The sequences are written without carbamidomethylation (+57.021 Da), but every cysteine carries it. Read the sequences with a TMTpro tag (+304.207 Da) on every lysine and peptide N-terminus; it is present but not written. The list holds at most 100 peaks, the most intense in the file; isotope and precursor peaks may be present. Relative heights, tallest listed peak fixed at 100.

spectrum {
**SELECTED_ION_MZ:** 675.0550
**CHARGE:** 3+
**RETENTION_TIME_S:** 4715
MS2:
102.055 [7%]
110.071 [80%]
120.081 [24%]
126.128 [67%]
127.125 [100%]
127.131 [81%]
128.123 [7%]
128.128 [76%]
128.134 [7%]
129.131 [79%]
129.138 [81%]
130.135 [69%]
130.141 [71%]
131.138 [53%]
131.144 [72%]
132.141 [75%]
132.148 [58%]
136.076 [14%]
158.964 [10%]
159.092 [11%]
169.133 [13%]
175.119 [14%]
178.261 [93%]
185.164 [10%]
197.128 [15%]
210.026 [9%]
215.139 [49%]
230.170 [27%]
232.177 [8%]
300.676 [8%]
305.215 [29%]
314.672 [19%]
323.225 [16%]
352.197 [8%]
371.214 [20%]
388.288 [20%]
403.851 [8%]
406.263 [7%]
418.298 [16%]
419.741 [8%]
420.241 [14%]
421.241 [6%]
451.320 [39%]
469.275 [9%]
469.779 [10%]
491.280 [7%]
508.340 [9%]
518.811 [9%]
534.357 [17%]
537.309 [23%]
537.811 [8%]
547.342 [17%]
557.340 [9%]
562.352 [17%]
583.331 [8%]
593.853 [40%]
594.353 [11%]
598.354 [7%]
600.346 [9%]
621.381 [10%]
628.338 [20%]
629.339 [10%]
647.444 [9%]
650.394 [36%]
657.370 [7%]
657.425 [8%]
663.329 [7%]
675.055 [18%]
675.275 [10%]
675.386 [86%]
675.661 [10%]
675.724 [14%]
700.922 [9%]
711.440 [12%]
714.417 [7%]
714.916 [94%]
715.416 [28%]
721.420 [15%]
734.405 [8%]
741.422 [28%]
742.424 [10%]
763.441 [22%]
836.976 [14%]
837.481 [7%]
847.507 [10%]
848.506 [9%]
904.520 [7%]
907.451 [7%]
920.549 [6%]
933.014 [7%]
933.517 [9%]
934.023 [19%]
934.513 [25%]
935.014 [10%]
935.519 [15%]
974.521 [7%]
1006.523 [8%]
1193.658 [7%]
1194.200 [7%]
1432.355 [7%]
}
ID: EGHLPVVEFLM(+15.99)K
Confidence: very high
Modified residues: oxidation on M11 | Formula: C81[13C]14H153N17[15N]4O24S | Bonds covered: 10 of 11 | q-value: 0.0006 | Organism: Mus musculus
Fragment ions: 451.320 (y1) | 598.354 (y2) | 711.440 (y3) | 491.280 (b2) | 628.338 (b3) | 314.672 (b3^2) | 741.422 (b4) | 371.214 (b4^2) | 419.741 (b5^2) | 469.275 (b6^2) | 518.811 (b7^2) | 583.331 (b8^2) | 534.357 (y2-CH4SO) | 647.444 (y3-CH4SO) | 406.263 (a1) | 600.346 (a3) | 675.055 (prec^3) | 102.055 (immonium E) | 110.071 (immonium H) | 120.081 (immonium F) | 305.215 (intact tag) | 126.128 (reporter ion) | 127.125 (reporter ion) | 127.131 (reporter ion) | 128.123 (reporter ion) | 128.128 (reporter ion) | 128.134 (reporter ion) | 129.131 (reporter ion) | 129.138 (reporter ion) | 130.135 (reporter ion) | 130.141 (reporter ion) | 131.138 (reporter ion) | 131.144 (reporter ion) | 132.141 (reporter ion) | 132.148 (reporter ion) | 469.779 (b6^2 M+1) | 629.339 (b3 M+1) | 742.424 (b4 M+1)

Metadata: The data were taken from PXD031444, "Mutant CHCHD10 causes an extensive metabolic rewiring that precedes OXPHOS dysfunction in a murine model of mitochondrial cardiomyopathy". The sample analysed here came from Mus musculus. Experimental condition: material: heart. Digest: trypsin. Spectra from Orbitrap Fusion Lumos, fragmentation method HCD.